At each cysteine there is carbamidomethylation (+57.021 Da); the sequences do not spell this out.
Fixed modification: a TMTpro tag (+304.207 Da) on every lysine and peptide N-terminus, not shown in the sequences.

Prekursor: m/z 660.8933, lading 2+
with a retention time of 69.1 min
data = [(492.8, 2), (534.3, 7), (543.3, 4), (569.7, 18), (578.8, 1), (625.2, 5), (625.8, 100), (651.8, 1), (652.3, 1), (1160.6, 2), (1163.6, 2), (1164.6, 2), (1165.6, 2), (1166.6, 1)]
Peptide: STVGALLAER
Match probability: 60%
Could also be: anything else, 40%
Precursor neutral mass: 1319.772 Da
What each peak is: no assignments

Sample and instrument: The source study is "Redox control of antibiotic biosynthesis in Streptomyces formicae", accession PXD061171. Organism of origin: Streptomyces formicae. Sample details: material: whole-cell biomass; medium: SFM agar; time: 5 days growth. Enzyme: trypsin. Data were collected with CID fragmentation on Orbitrap Eclipse. The fragment scans are low resolution (about ±0.5 m/z).